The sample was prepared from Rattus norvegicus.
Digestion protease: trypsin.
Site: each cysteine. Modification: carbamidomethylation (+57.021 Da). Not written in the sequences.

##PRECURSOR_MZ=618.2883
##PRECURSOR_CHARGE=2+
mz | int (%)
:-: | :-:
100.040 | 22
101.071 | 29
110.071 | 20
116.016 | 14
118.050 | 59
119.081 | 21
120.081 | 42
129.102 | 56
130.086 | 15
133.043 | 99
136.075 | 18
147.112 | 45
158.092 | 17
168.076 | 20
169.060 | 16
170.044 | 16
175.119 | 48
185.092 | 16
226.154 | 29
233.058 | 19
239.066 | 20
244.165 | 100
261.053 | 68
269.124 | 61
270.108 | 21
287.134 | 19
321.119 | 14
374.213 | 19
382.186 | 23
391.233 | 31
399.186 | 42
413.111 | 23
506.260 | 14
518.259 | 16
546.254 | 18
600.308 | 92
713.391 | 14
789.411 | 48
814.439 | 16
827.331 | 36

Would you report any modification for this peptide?
No modification to report.

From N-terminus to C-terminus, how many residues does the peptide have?
11 amino acid residues.

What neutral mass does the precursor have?
Evaluating 2 × (m/z − 1.00728) gives 1234.562 Da.

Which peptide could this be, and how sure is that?
QGTCPSVDFPK, 99%

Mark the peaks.
101.071 (a1), 120.081 (imm(F)), 129.102 (y1-H2O), 130.086 (y1-NH3), 133.043 (imm(C(cam))), 147.112 (y1), 158.092 (a2), 168.076 (b2-H2O), 169.060 (b2-NH3), 185.092 (internal PS), 226.154 (y2-H2O), 244.165 (y2), 269.124 (b3-H2O), 270.108 (b3-NH3), 287.134 (b3), 391.233 (y3), 399.186 (internal PSVD), 506.260 (y4), 546.254 (internal PSVDF), 789.411 (y7), 827.331 (b8-H2O)

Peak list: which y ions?
y1, y2, y3, y4 and y7.